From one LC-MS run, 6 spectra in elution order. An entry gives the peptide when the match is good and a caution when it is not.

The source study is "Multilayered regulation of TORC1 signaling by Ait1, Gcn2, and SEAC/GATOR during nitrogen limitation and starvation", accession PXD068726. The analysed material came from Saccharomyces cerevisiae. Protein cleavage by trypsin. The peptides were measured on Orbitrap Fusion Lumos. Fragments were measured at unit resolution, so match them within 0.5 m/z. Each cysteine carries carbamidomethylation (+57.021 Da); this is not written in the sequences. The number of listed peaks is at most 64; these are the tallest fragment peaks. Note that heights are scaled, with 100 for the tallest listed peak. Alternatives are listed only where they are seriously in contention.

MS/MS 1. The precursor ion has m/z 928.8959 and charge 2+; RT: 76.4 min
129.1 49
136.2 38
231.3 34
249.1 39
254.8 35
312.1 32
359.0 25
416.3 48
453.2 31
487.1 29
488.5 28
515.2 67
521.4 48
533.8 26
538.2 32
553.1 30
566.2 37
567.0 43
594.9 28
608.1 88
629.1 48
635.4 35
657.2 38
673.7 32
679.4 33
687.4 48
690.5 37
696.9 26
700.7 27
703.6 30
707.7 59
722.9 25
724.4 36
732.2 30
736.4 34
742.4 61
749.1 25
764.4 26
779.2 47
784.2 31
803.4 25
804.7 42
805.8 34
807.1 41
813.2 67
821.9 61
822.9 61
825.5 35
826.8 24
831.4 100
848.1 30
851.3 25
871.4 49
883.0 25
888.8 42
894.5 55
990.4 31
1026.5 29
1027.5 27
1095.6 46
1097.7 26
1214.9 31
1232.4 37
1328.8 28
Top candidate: NSLNHS[Phospho]NST[Phospho]LNVGPSR
Reliability: 55%
Close rivals: NSLNHS[Phospho]NS[Phospho]TLNVGPSR - 40%
Too few site-determining ions to place the modification firmly.
Taxon: Saccharomyces cerevisiae
Ions assigned (top candidate):
129.1 49 ?
136.2 38 ?
231.3 34 ?
249.1 39 ?
254.8 35 ?
312.1 32 ?
359.0 25 y3
416.3 48 y4
453.2 31 ?
487.1 29 ?
488.5 28 ?
515.2 67 y5
521.4 48 ?
533.8 26 ?
538.2 32 ?
553.1 30 ?
566.2 37 b5
567.0 43 ?
594.9 28 ?
608.1 88 ?
629.1 48 y6
635.4 35 b6-H3PO4
657.2 38 ?
673.7 32 ?
679.4 33 ?
687.4 48 ?
690.5 37 ?
696.9 26 ?
700.7 27 b13-H3PO4++
703.6 30 ?
707.7 59 ?
722.9 25 y13-H3PO4++
724.4 36 ?
732.2 30 ?
736.4 34 ?
742.4 61 y7
749.1 25 b7-H3PO4 or b14-H3PO4++
764.4 26 ?
779.2 47 ?
784.2 31 ?
803.4 25 ?
804.7 42 ?
805.8 34 ?
807.1 41 ?
813.2 67 ?
821.9 61 ?
822.9 61 ?
825.5 35 y8-H3PO4
826.8 24 ?
831.4 100 ?
848.1 30 ?
851.3 25 ?
871.4 49 ?
883.0 25 ?
888.8 42 ?
894.5 55 ?
990.4 31 ?
1026.5 29 y10-H3PO4
1027.5 27 ?
1095.6 46 ?
1097.7 26 ?
1214.9 31 ?
1232.4 37 ?
1328.8 28 ?

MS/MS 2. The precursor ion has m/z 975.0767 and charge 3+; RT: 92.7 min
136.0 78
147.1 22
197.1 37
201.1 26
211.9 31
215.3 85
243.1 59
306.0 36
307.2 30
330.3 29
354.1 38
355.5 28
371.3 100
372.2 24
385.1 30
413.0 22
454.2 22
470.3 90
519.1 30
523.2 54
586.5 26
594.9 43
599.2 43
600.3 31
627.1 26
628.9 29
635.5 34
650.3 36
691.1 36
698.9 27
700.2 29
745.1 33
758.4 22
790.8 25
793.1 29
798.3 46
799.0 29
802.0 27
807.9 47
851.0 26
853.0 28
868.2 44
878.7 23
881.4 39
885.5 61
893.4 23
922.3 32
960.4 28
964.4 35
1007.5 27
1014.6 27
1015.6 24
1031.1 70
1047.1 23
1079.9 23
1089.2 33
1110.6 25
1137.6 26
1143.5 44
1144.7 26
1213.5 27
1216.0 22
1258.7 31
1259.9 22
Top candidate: ELYEDDGNRS[Phospho]ENYDEESAQEVPVR
Reliability: 80%
Close rivals: ELYEDDGNRSENY[Phospho]DEESAQEVPVR - 20%
Too few site-determining ions to place the modification firmly.
Taxon: Saccharomyces cerevisiae
Ions assigned (top candidate):
136.0 78 Y immonium
147.1 22 ?
197.1 37 ?
201.1 26 ?
211.9 31 ?
215.3 85 ?
243.1 59 b2
306.0 36 ?
307.2 30 ?
330.3 29 ?
354.1 38 ?
355.5 28 ?
371.3 100 y3
372.2 24 y3 isotope
385.1 30 ?
413.0 22 ?
454.2 22 ?
470.3 90 y4
519.1 30 ?
523.2 54 ?
586.5 26 ?
594.9 43 ?
599.2 43 y5
600.3 31 ?
627.1 26 ?
628.9 29 ?
635.5 34 ?
650.3 36 b5
691.1 36 ?
698.9 27 ?
700.2 29 ?
745.1 33 ?
758.4 22 ?
790.8 25 ?
793.1 29 ?
798.3 46 y7
799.0 29 ?
802.0 27 ?
807.9 47 ?
851.0 26 ?
853.0 28 ?
868.2 44 ?
878.7 23 ?
881.4 39 ?
885.5 61 y8
893.4 23 ?
922.3 32 ?
960.4 28 ?
964.4 35 ?
1007.5 27 ?
1014.6 27 y9 or b17-H3PO4++
1015.6 24 ?
1031.1 70 y18-H3PO4++
1047.1 23 ?
1079.9 23 y18++
1089.2 33 ?
1110.6 25 ?
1137.6 26 y19++
1143.5 44 y10
1144.7 26 y10 isotope
1213.5 27 ?
1216.0 22 ?
1258.7 31 y11
1259.9 22 y11 isotope

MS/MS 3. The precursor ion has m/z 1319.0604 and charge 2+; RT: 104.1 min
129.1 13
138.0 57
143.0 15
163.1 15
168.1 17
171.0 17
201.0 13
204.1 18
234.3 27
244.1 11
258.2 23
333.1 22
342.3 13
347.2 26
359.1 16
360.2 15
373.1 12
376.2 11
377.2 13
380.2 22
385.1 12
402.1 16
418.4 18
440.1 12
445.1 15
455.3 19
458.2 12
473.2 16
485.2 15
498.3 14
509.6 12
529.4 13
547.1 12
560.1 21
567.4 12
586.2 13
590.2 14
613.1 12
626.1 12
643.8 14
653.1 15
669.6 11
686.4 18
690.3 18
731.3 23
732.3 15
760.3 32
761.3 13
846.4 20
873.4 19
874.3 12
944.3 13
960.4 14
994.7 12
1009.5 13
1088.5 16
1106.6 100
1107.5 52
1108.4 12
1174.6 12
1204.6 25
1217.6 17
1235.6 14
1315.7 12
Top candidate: VASMNSASLQDEAEPYDS[Phospho]DEAISK
Reliability: 90%
Modified residues: phosphorylation on S18
Precursor error: +8.6 ppm
Cleavages seen: 8 of 23
Taxon: Saccharomyces cerevisiae
Ions assigned:
129.1 13 y1-H2O
138.0 57 ?
143.0 15 ?
163.1 15 ?
168.1 17 ?
171.0 17 b2
201.0 13 ?
204.1 18 ?
234.3 27 y2
244.1 11 ?
258.2 23 b3
333.1 22 ?
342.3 13 ?
347.2 26 y3
359.1 16 ?
360.2 15 ?
373.1 12 ?
376.2 11 ?
377.2 13 ?
380.2 22 ?
385.1 12 ?
402.1 16 ?
418.4 18 y4
440.1 12 ?
445.1 15 ?
455.3 19 ?
458.2 12 ?
473.2 16 ?
485.2 15 b5-H2O
498.3 14 ?
509.6 12 ?
529.4 13 y5-H2O
547.1 12 ?
560.1 21 ?
567.4 12 ?
586.2 13 ?
590.2 14 b6
613.1 12 ?
626.1 12 ?
643.8 14 ?
653.1 15 ?
669.6 11 ?
686.4 18 ?
690.3 18 ?
731.3 23 b8-NH3 or y7-H3PO4
732.3 15 ?
760.3 32 ?
761.3 13 ?
846.4 20 y8-H3PO4
873.4 19 ?
874.3 12 ?
944.3 13 y8
960.4 14 ?
994.7 12 ?
1009.5 13 y9-H3PO4
1088.5 16 ?
1106.6 100 y10-H3PO4
1107.5 52 ?
1108.4 12 ?
1174.6 12 ?
1204.6 25 y10
1217.6 17 ?
1235.6 14 y11-H3PO4
1315.7 12 ?

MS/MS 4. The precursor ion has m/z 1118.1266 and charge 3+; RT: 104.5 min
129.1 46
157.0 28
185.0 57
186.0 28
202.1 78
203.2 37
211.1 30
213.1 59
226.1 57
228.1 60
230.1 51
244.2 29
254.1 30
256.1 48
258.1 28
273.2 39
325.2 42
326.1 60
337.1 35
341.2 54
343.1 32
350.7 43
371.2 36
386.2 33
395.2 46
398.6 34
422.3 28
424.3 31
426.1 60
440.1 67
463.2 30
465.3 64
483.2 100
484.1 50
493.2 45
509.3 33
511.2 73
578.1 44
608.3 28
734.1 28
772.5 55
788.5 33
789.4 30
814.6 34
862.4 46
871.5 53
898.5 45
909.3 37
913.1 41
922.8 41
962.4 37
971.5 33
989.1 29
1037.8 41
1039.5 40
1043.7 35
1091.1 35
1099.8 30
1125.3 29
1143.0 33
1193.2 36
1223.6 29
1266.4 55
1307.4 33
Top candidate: SNADSAPLDNANYPLS[Phospho]DHS[Phospho]PSLNSM[Oxidation]DNTTK
Reliability: 35%
Close rivals: SNADSAPLDNANY[Phospho]PLSDHS[Phospho]PSLNSM[Oxidation]DNTTK - 15%; SNADS[Phospho]APLDNANYPLSDHS[Phospho]PSLNSM[Oxidation]DNTTK - 15%; SNADSAPLDNANYPLSDHS[Phospho]PS[Phospho]LNSM[Oxidation]DNTTK - 5%; other - 30%
Too few site-determining ions to place the modification firmly.
Ions assigned (top candidate):
129.1 46 y1-H2O
157.0 28 ?
185.0 57 ?
186.0 28 ?
202.1 78 b2
203.2 37 ?
211.1 30 ?
213.1 59 ?
226.1 57 ?
228.1 60 ?
230.1 51 ?
244.2 29 ?
254.1 30 ?
256.1 48 ?
258.1 28 ?
273.2 39 b3
325.2 42 ?
326.1 60 ?
337.1 35 ?
341.2 54 ?
343.1 32 ?
350.7 43 ?
371.2 36 ?
386.2 33 ?
395.2 46 ?
398.6 34 ?
422.3 28 ?
424.3 31 ?
426.1 60 ?
440.1 67 ?
463.2 30 y4
465.3 64 ?
483.2 100 ?
484.1 50 ?
493.2 45 ?
509.3 33 ?
511.2 73 ?
578.1 44 y5
608.3 28 ?
734.1 28 ?
772.5 55 b15++
788.5 33 ?
789.4 30 ?
814.6 34 ?
862.4 46 ?
871.5 53 b9
898.5 45 ?
909.3 37 ?
913.1 41 ?
922.8 41 ?
962.4 37 ?
971.5 33 ?
989.1 29 y26+++
1037.8 41 ?
1039.5 40 y9
1043.7 35 ?
1091.1 35 ?
1099.8 30 ?
1125.3 29 ?
1143.0 33 ?
1193.2 36 ?
1223.6 29 y11
1266.4 55 ?
1307.4 33 ?

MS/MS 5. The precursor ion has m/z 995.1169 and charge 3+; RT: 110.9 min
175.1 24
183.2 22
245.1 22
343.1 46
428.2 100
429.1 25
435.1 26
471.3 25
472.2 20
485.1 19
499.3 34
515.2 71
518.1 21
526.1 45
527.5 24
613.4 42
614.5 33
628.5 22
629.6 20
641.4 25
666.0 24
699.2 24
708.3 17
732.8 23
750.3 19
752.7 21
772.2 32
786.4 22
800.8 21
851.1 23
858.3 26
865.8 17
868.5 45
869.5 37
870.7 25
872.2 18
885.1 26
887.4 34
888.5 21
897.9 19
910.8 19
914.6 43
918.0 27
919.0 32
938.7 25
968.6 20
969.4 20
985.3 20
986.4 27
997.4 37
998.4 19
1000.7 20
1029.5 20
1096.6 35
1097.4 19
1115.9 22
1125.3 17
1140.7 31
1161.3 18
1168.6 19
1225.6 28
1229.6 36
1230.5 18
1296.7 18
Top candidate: RADQGPQDEVEATQMNDLTSAISPSS[Phospho]R
Reliability: 50%
Close rivals: RADQGPQDEVEATQMNDLTSAISPS[Phospho]SR - 45%
Too few site-determining ions to place the modification firmly.
Taxon: Saccharomyces cerevisiae
Ions assigned (top candidate):
175.1 24 y1
183.2 22 ?
245.1 22 ?
343.1 46 ?
428.2 100 y4-H3PO4
429.1 25 ?
435.1 26 ?
471.3 25 b4
472.2 20 ?
485.1 19 ?
499.3 34 b9++
515.2 71 y5-H3PO4
518.1 21 ?
526.1 45 y4
527.5 24 ?
613.4 42 y5
614.5 33 ?
628.5 22 ?
629.6 20 ?
641.4 25 ?
666.0 24 ?
699.2 24 b13++
708.3 17 y6-H2O
732.8 23 ?
750.3 19 ?
752.7 21 ?
772.2 32 ?
786.4 22 y8-H3PO4
800.8 21 ?
851.1 23 ?
858.3 26 ?
865.8 17 ?
868.5 45 b8
869.5 37 ?
870.7 25 ?
872.2 18 ?
885.1 26 ?
887.4 34 ?
888.5 21 ?
897.9 19 ?
910.8 19 ?
914.6 43 ?
918.0 27 ?
919.0 32 ?
938.7 25 ?
968.6 20 ?
969.4 20 ?
985.3 20 ?
986.4 27 ?
997.4 37 b9
998.4 19 b9 isotope
1000.7 20 ?
1029.5 20 ?
1096.6 35 b10
1097.4 19 b10 isotope
1115.9 22 y20++
1125.3 17 ?
1140.7 31 ?
1161.3 18 ?
1168.6 19 ?
1225.6 28 b11
1229.6 36 b23++
1230.5 18 ?
1296.7 18 b12

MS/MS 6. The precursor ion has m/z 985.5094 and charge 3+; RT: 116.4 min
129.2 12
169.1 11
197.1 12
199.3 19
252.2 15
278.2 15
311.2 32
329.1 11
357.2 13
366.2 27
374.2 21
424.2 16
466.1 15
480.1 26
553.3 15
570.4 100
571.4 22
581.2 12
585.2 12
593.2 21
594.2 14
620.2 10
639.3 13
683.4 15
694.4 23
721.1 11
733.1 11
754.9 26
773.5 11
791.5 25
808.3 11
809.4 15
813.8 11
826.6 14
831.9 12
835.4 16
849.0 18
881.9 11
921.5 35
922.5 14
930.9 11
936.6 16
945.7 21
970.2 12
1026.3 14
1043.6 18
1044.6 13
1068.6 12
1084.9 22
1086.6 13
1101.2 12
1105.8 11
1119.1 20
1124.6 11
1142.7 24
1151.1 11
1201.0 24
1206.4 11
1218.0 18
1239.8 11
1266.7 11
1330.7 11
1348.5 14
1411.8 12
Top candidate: VEHNITNIDGATT[Phospho]PPTAVASTTIPVNIK
Reliability: 70%
Close rivals: VEHNITNIDGAT[Phospho]TPPTAVASTTIPVNIK - 25%
Too few site-determining ions to place the modification firmly.
Taxon: Saccharomyces cerevisiae
Ions assigned (top candidate):
129.2 12 ?
169.1 11 ?
197.1 12 ?
199.3 19 ?
252.2 15 ?
278.2 15 ?
311.2 32 ?
329.1 11 ?
357.2 13 y3-NH3
366.2 27 b3
374.2 21 y3
424.2 16 ?
466.1 15 ?
480.1 26 b4
553.3 15 y5-NH3
570.4 100 y5
571.4 22 y5 isotope
581.2 12 ?
585.2 12 ?
593.2 21 b5
594.2 14 ?
620.2 10 ?
639.3 13 ?
683.4 15 y6
694.4 23 b6
721.1 11 ?
733.1 11 ?
754.9 26 y15++
773.5 11 ?
791.5 25 ?
808.3 11 b7
809.4 15 ?
813.8 11 ?
826.6 14 ?
831.9 12 ?
835.4 16 ?
849.0 18 ?
881.9 11 ?
921.5 35 b8
922.5 14 b8 isotope
930.9 11 ?
936.6 16 ?
945.7 21 ?
970.2 12 ?
1026.3 14 ?
1043.6 18 y10
1044.6 13 y10 isotope
1068.6 12 ?
1084.9 22 ?
1086.6 13 ?
1101.2 12 ?
1105.8 11 ?
1119.1 20 ?
1124.6 11 ?
1142.7 24 y11
1151.1 11 ?
1201.0 24 ?
1206.4 11 ?
1218.0 18 ?
1239.8 11 ?
1266.7 11 ?
1330.7 11 ?
1348.5 14 ?
1411.8 12 y14